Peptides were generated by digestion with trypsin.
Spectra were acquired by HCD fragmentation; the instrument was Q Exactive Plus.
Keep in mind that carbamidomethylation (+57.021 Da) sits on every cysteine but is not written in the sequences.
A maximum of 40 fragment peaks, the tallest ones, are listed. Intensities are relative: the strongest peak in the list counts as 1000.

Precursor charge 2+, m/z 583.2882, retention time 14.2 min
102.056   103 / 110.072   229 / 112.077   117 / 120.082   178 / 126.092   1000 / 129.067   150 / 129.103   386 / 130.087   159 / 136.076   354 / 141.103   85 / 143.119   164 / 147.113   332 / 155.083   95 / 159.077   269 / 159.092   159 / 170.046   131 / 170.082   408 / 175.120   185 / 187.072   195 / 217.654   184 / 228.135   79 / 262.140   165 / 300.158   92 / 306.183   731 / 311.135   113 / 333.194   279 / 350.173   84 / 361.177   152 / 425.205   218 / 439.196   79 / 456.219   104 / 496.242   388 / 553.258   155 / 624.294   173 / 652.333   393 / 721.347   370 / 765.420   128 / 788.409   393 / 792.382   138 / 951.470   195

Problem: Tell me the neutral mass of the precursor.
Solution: The value is 1164.562 Da, the product of (m/z − 1.00728) and 2.

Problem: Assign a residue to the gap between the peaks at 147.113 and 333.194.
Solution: The two peaks differ by 186.081; this matches tryptophan (W), residue mass 186.079.

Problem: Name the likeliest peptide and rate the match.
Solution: K[Malonyl]YGNANVWK [high]

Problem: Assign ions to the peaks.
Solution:
- y_1, 147.113
- y_2, 333.194
- y_7, 788.409
- y_8, 951.470
- y_1-H2O, 129.103
- y_1-NH3, 130.087
- a_2, 350.173
- Y immonium, 136.076
- W immonium, 159.092

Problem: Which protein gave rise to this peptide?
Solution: Serine/threonine-protein phosphatase (PP2A1_0, A0A3L6F2L8), residues 133 to 141 (not unique: other genes encoding it, 22).

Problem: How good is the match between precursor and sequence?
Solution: The calculated value is m/z 583.2855, and the resulting error is +4.7 ppm.

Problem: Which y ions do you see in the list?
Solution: y1, y2, y7 and y8.

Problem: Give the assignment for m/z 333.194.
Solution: m/z 333.194, ion y_2, the last 2 residues (WK), charge 1+.